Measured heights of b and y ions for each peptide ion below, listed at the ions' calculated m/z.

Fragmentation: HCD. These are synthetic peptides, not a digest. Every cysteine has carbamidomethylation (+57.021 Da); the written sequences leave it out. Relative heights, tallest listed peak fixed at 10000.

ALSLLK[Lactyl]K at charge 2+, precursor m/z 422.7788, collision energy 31
(147.113 1471) [y1] | (185.128 4028) [b2] | (272.160 1015) [b3] | (287.202 175) [y4(2+)] | (330.718 63) [y5(2+)] | (347.229 2949) [y2] | (385.245 145) [b4] | (387.260 724) [y6(2+)]
(460.313 3638) [y3] | (573.397 1443) [y4] | (660.429 10000) [y5] | (698.445 49) [b6] | (773.513 478) [y6]

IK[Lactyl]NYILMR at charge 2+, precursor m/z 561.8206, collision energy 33
(175.119 1178) [y1] | (306.159 649) [y2] | (314.207 1467) [b2] | (419.243 1345) [y3] | (428.250 537) [b3] | (505.279 430) [y7(2+)] | (532.328 1295) [y4] | (591.314 317) [b4]
(695.391 2106) [y5] | (704.398 69) [b5] | (809.434 10000) [y6] | (1009.550 3760) [y7]

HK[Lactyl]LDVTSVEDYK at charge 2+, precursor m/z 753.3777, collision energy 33
(147.113 4224) [y1] | (310.176 6992) [y2] | (338.182 10000) [b2] | (425.203 2029) [y3] | (451.266 1121) [b3] | (554.246 2268) [y4] | (566.293 2308) [b4] | (653.314 1078) [y5]
(665.362 2124) [b5] | (684.848 384) [y11(2+)] | (740.346 1372) [y6] | (766.409 708) [b6] | (841.394 1732) [y7] | (853.441 1410) [b7] | (940.462 1575) [y8] | (952.510 1096) [b8]
(1055.489 2930) [y9] | (1081.552 855) [b9] | (1168.573 7729) [y10] | (1196.579 3669) [b10] | (1359.643 498) [b11] | (1368.689 2954) [y11]

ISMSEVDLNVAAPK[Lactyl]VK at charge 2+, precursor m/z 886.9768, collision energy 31
(147.113 3367) [y1] | (201.123 6582) [b2] | (246.181 616) [y2] | (332.164 349) [b3] | (419.196 407) [b4] | (446.297 821) [y3] | (543.350 10000) [y4] | (548.238 474) [b5]
(614.387 3311) [y5] | (647.307 524) [b6] | (685.424 3113) [y6] | (721.398 31) [y13(2+)] | (762.334 746) [b7] | (784.493 986) [y7] | (875.418 176) [b8] | (898.536 1982) [y8]
(1011.620 1277) [y9] | (1088.529 753) [b10] | (1126.647 3083) [y10] | (1159.566 124) [b11] | (1225.715 1180) [y11] | (1354.758 253) [y12] | (1441.790 555) [y13] | (1572.830 100) [y14]
(1659.862 149) [y15]

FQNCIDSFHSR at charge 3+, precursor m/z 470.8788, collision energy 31
(175.119 4216) [y1] | (200.109 1420) [y3(2+)] | (262.151 3928) [y2] | (273.643 998) [y4(2+)] | (276.134 3254) [b2] | (317.159 2335) [y5(2+)] | (374.672 1865) [y6(2+)] | (390.177 1020) [b3]
(399.210 3855) [y3] | (431.214 691) [y7(2+)] | (511.230 1573) [y8(2+)] | (546.278 1676) [y4] | (550.208 485) [b4] | (568.251 1414) [y9(2+)] | (633.310 4902) [y5] | (748.337 10000) [y6]
(778.319 93) [b6] | (861.421 4214) [y7] | (865.351 70) [b7] | (1021.452 818) [y8] | (1135.495 78) [y9]

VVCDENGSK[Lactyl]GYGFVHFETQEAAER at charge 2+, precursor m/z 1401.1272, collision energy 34
(175.119 4646) [y1] | (199.144 1162) [b2] | (304.162 652) [y2] | (375.199 2083) [y3] | (446.236 4456) [y4] | (575.278 2113) [y5] | (703.337 1204) [y6] | (804.385 5923) [y7]
(933.427 4705) [y8] | (1080.496 7959) [y9] | (1217.555 10000) [y10] | (1316.623 2583) [y11] | (1463.691 1290) [y12] | (1520.713 4023) [y13] | (1683.776 972) [y14] | (1740.798 1884) [y15]

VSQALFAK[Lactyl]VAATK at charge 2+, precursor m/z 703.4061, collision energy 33
(147.113 2847) [y1] | (187.108 1132) [b2] | (248.160 2129) [y2] | (315.166 2482) [b3] | (319.198 3206) [y3] | (386.203 3752) [b4] | (390.235 5166) [y4] | (454.266 1340) [y8(2+)]
(459.258 1976) [b8(2+)] | (489.303 3474) [y5] | (630.353 836) [b12(2+)] | (646.356 911) [b6] | (689.419 3623) [y6] | (760.456 7295) [y7] | (907.525 10000) [y8] | (1020.609 6113) [y9]
(1091.646 5063) [y10] | (1306.737 667) [y12]

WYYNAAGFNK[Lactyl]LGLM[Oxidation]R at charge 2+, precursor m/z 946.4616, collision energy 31
(175.119 2837) [y1] | (322.154 10000) [y2] | (350.150 5601) [b2] | (460.255 147) [y7(2+)] | (492.260 2651) [y4] | (513.213 1245) [b3] | (533.789 492) [y8(2+)] | (562.300 149) [y9(2+)]
(597.819 308) [y10(2+)] | (605.344 1960) [y5] | (698.293 1461) [b5] | (769.330 279) [b6] | (805.460 611) [y6] | (826.352 67) [b7] | (853.422 91) [y14(2+)] | (919.503 1361) [y7]
(973.420 140) [b8] | (1066.571 558) [y8] | (1123.593 3962) [y9] | (1194.630 2505) [y10] | (1265.667 1158) [y11] | (1287.579 150) [b10] | (1379.710 1044) [y12] | (1457.685 94) [b12]
(1542.773 662) [y13] | (1705.837 216) [y14]